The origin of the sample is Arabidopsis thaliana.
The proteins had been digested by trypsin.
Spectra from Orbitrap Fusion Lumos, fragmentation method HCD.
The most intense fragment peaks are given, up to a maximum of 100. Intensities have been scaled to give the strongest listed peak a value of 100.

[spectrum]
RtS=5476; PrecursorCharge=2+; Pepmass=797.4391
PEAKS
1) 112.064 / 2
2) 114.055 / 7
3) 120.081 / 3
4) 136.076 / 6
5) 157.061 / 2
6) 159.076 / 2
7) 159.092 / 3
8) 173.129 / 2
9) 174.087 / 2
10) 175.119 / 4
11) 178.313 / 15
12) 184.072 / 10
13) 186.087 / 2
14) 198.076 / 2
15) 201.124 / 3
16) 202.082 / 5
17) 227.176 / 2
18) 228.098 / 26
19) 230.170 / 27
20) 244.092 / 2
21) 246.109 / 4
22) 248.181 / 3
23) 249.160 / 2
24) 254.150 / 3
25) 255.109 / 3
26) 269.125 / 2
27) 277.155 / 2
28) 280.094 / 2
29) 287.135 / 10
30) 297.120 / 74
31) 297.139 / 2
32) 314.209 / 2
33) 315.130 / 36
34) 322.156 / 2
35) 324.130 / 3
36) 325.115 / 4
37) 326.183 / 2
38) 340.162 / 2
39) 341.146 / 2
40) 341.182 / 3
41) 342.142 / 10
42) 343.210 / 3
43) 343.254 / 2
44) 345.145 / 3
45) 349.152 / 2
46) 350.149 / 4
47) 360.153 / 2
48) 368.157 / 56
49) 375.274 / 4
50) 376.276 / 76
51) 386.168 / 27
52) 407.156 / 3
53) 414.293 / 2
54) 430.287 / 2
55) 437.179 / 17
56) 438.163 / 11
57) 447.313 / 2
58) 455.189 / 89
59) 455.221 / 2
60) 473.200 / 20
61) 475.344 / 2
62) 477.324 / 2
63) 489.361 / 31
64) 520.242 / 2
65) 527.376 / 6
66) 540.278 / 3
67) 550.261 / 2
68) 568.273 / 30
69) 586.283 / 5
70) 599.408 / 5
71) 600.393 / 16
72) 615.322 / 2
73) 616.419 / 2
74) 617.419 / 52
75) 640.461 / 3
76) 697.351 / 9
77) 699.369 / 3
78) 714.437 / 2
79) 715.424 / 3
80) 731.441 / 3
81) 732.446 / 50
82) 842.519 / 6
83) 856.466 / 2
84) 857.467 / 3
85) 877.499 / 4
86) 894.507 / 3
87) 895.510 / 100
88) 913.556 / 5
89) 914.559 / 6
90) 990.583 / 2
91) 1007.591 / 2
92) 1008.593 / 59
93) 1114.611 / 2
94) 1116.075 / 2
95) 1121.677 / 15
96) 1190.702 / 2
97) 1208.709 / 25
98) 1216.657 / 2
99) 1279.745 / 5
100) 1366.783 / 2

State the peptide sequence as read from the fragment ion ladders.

Precursor: m/z 797.4391; charge: 2+; neutral mass: 1592.864 Da.

y series, C-terminal end first, starting from the mass of water plus a proton (19.018):
y1 376.276: +357.258 = K(+229.16)
y2 489.361: +113.085 = L/I
y3 617.419: +128.058 = Q
y4 732.446: +115.027 = D
y5 895.510: +163.064 = Y
y6 1008.593: +113.083 = L/I
y7 1121.677: +113.084 = L/I
y8 1208.709: +87.032 = S
y9 1279.745: +71.036 = A
y10 1366.783: +87.038 = S
What remains between the final y ion and the whole peptide (MH+)? 227.09 = an unassigned stretch

From the N-terminus, the b series, with one proton (1.007) as its origin:
b1 114.055: +113.048 = A with the terminal +42.01
b2 228.098: +114.043 = N
b3 315.130: +87.032 = S
b4 386.168: +71.038 = A
b5 473.200: +87.032 = S
b6 586.283: +113.083 = L/I
b7 699.369: +113.086 = L/I

The spectrum is assigned to [Acetyl]-ANSASLLYDQLK[TMT6plex], calculated mass 1592.861 Da. The ladders do not distinguish L from I.

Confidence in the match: confident, 99%
What each peak is: y1 = 376.276 | y2 = 489.361 | y3 = 617.419 | y4 = 732.446 | y5 = 895.510 | y6 = 1008.593 | y7 = 1121.677 | y8 = 1208.709 | y9 = 1279.745 | y10 = 1366.783 | b1 = 114.055 | b2 = 228.098 | b3 = 315.130 | b4 = 386.168 | b5 = 473.200 | b6 = 586.283 | b7 = 699.369 | y3-H2O = 599.408 | y3-NH3 = 600.393 | y4-H2O = 714.437 | y4-NH3 = 715.424 | y5-H2O = 877.499 | y6-H2O = 990.583 | y8-H2O = 1190.702 | b3-H2O = 297.120 | b4-H2O = 368.157 | b5-H2O = 455.189 | b6-H2O = 568.273 | a3 = 287.135 | int(SA) = 159.076 | int(SL-CO) = 173.129 | int(NS-CO) = 174.087 | int(NS-H2O) = 184.072 | int(SL) = 201.124 | int(NS) = 202.082 | int(LL) = 227.176 | int(DQ) = 244.092 | int(SAS) = 246.109 | int(LY-CO) = 249.160 | int(LY) = 277.155 | int(SLL) = 314.209 | int(NSAS) = 360.153 | int(YDQ) = 407.156 | int(LYDQ) = 520.242 | imm(Y) = 136.076 | whole tag = 230.170
Likely interfering peptide: [TMT6plex]-AILISDAMETGTVQINSAPAR (3+), giving y1 = 175.119 | y3 = 343.210 | b2 = 414.293 | b3 = 527.376 | y6 = 615.322 | b4 = 640.461 | b6 = 842.519 | y8 = 856.466 | b7 = 913.556